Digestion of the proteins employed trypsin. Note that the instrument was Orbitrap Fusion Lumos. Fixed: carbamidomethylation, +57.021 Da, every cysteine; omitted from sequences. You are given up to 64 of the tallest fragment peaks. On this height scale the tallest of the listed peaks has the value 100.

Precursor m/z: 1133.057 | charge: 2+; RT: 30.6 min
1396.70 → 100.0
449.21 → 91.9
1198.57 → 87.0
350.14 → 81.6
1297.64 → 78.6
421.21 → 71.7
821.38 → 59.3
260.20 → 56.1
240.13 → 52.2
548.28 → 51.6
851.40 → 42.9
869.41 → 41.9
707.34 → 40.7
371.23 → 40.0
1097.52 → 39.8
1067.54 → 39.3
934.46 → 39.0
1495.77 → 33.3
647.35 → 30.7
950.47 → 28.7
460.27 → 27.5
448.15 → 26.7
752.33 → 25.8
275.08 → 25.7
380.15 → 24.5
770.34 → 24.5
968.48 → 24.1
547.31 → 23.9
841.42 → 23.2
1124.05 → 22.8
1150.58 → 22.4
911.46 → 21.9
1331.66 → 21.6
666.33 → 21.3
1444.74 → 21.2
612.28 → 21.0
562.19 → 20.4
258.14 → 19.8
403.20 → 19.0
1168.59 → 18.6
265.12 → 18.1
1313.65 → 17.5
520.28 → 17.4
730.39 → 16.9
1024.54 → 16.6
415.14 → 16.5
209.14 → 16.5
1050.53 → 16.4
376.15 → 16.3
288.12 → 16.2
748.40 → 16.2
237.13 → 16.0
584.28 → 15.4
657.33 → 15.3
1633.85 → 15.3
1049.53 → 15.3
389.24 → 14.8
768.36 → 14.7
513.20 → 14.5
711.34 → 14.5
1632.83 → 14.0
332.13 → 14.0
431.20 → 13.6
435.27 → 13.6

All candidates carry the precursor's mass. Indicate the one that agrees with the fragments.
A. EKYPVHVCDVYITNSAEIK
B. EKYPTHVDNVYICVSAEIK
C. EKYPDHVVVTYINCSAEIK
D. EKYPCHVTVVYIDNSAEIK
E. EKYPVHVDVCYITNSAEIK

Candidate C: EKYPDHVVVTYINCSAEIK. Looking at matched b and y ions, we get 6 for A, 6 for B, 24 for C, 6 for D and 10 for E.

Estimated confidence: 99%
Matched peaks: 1396.70 (y12), 449.21 (internal PDHV), 1198.57 (y10), 350.14 (internal PDH), 1297.64 (y11), 421.21 (b3), 821.38 (y7), 260.20 (y2), 240.13 (b2-H2O), 548.28 (internal PDHVV), 851.40 (b7-H2O), 869.41 (b7), 707.34 (y6), 371.23 (y3-H2O), 1097.52 (y9), 1067.54 (b9), 934.46 (y8), 1495.77 (y13), 647.35 (internal PDHVVV), 950.47 (b8-H2O), 460.27 (y4), 448.15 (internal CSAE), 752.33 (b6-H2O), 275.08 (internal NC), 770.34 (b6), 968.48 (b8), 547.31 (y5), 841.42 (a7), 1124.05 (p-H2O²⁺), 1150.58 (b10-H2O), 1331.66 (b11), 666.33 (b11²⁺), 1444.74 (b12), 258.14 (b2), 403.20 (b3-H2O), 1168.59 (b10), 265.12 (internal TY), 1313.65 (b11-H2O), 209.14 (internal HV-CO), 1050.53 (b9-NH3), 376.15 (internal YPD), 288.12 (internal SAE), 748.40 (y13²⁺), 237.13 (internal HV), 657.33 (b11-H2O²⁺), 1049.53 (b9-H2O), 389.24 (y3), 513.20 (internal YPDH), 1632.83 (y14), 435.27 (internal HVVV)